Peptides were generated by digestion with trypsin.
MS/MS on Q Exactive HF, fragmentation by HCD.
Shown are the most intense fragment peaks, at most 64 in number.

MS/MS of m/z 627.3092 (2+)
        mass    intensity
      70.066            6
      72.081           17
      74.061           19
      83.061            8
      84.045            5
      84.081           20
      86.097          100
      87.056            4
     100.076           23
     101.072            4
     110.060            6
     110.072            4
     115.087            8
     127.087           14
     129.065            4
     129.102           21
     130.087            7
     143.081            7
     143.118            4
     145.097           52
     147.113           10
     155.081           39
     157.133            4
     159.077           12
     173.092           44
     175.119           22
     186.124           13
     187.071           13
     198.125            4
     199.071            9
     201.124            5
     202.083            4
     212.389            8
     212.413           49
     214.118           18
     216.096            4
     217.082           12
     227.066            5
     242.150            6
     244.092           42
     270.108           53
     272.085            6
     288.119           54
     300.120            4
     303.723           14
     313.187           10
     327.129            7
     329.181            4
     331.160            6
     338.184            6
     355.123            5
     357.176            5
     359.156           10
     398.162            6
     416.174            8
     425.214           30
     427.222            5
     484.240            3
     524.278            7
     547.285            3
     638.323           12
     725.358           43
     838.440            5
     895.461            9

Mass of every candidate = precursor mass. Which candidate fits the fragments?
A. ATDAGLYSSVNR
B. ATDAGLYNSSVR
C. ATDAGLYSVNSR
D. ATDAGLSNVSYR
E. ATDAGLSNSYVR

ATDAGLSNVSYR (D). Number of matched b and y ions: 8 for A, 8 for B, 8 for C, 12 for D and 10 for E.

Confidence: 0.99
Annotated peaks:
ion	m/z
Imm-V	72.081
Imm-T	74.061
Imm-L/I	86.097
Imm-N	87.056
int AG-CO	101.072
int AG	129.065
a2	145.097
b2-H2O	155.081
int DA-CO	159.077
b2	173.092
y1	175.119
int NV-CO	186.124
int DA	187.071
int TD-H2O	199.071
int LS	201.124
int SN	202.083
int NV	214.118
int TD	217.082
int AGL	242.150
int DAG	244.092
b3-H2O	270.108
b3	288.119
int AGLS	329.181
a4	331.160
y2	338.184
int DAGL	357.176
b4	359.156
b5-H2O	398.162
b5	416.174
y3	425.214
y4	524.278
y5	638.323
y6	725.358
y7	838.440
y8	895.461